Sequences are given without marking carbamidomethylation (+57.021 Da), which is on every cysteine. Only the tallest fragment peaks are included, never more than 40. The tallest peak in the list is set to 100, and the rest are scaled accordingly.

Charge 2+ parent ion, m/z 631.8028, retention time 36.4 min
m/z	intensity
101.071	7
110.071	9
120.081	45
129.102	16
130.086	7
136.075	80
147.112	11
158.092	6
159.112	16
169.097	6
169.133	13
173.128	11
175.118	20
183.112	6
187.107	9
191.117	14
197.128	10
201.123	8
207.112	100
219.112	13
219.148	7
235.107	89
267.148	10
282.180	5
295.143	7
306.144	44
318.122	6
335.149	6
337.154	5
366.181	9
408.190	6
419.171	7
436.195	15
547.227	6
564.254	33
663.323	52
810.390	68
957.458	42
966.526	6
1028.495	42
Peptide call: AYAFFVQTCR 99%
Mods: only the fixed ones | Chemical formula: C58H83N15O15S | Monoisotopic mass: 1261.5914 Da | Mass error: -0.3 ppm | Intensity explained: 83% | Cleavages seen: 8 of 9 | Protein: High mobility group protein B3 (HMGB3, O15347) | Residues: 15-24 | Species: Homo sapiens | Order not shown by the fragments: A1-Y2
Interpreted peaks:
* 101.071 = immonium Q
* 120.081 = immonium F
* 136.075 = immonium Y
* 158.092 = y1-NH3
* 175.118 = y1
* 191.117 = int AF-CO
* 207.112 = a2
* 219.112 = int AF
* 235.107 = b2
* 267.148 = int FF-CO
* 295.143 = int FF
* 306.144 = b3
* 318.122 = y2-NH3
* 335.149 = y2
* 366.181 = int AFF
* 419.171 = y3-NH3
* 436.195 = y3
* 547.227 = y4-NH3
* 564.254 = y4
* 663.323 = y5
* 810.390 = y6
* 957.458 = y7
* 1028.495 = y8

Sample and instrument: Taxonomy: Homo sapiens. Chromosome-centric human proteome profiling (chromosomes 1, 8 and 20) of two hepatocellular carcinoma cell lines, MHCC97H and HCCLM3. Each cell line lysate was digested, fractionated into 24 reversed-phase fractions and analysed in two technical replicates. The technique used to fragment the peptides was HCD.